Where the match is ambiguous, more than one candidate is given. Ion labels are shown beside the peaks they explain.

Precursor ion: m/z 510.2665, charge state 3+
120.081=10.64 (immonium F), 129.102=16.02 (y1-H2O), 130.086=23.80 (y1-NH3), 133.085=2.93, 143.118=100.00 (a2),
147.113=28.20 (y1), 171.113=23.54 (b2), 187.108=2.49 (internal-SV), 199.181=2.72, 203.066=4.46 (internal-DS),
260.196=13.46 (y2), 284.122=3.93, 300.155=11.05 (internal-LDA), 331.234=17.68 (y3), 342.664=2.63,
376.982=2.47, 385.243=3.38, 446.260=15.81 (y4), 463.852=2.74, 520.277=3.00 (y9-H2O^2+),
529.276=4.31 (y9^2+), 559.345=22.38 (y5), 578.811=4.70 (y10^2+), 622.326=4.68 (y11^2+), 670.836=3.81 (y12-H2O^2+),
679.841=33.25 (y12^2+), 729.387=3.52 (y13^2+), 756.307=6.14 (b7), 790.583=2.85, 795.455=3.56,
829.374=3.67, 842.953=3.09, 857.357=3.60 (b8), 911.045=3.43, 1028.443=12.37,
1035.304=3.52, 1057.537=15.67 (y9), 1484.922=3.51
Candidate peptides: {"AVDSVFDTILDALK, carrying a sodium ion in place of a proton (+21.982 Da) at an undetermined site": "90%"}
Species: Bacillus subtilis | Precursor neutral mass: 1527.778 Da

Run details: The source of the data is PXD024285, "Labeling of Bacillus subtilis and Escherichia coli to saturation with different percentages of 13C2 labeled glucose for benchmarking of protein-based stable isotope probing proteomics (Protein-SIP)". Organisms in this study: Escherichia coli and Bacillus subtilis subsp. subtilis 6051-HGW. Recorded for this sample: strain: ATCC 6051; material: cells; medium: Bacillus minimal medium with glucose; treatment: glucose-2-13C labeling; dose: 0% 13C2 glucose (natural abundance). Peptides were generated by digestion with trypsin. The instrument in this experiment was Q Exactive Plus; ions were fragmented by HCD.